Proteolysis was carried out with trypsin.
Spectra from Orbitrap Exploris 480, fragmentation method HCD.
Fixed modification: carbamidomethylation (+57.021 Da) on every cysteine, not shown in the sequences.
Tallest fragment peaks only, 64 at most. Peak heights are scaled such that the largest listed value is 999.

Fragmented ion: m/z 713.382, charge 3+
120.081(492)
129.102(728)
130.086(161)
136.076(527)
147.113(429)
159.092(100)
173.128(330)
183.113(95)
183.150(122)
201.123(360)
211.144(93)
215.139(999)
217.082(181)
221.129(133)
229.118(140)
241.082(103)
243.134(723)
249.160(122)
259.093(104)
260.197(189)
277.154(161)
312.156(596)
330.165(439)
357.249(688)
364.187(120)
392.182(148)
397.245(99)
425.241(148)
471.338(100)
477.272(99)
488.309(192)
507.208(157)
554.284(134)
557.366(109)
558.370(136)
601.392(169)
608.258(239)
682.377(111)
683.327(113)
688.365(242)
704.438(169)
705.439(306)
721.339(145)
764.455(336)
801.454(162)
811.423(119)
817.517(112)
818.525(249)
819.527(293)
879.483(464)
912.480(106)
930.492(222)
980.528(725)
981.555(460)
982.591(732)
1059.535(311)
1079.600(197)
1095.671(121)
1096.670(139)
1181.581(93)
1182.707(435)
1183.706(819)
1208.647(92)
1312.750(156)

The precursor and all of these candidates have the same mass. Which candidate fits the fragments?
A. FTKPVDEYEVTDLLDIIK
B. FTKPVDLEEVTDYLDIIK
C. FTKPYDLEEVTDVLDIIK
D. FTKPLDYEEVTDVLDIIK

Option B, FTKPVDLEEVTDYLDIIK. Looking at matched b and y ions, we get 5 for A, 13 for B, 4 for C and 4 for D.

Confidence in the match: confident, 99%
Assigned peaks: 120.081 is imm. F; 129.102 is y1-H2O; 130.086 is y1-NH3; 136.076 is imm. Y; 147.113 is y1; 221.129 is a2; 260.197 is y2; 312.156 is internal-PVD; 330.165 is internal-EVT; 392.182 is internal-DYL; 425.241 is internal-PVDL; 488.309 is y4; 507.208 is internal-DYLD; 554.284 is internal-PVDLE; 601.392 is y5; 683.327 is internal-PVDLEE; 688.365 is b6; 764.455 is y6; 801.454 is b7; 879.483 is y7; 912.480 is b8-H2O; 930.492 is b8; 980.528 is y8; 1059.535 is b9; 1079.600 is y9; 1208.647 is y10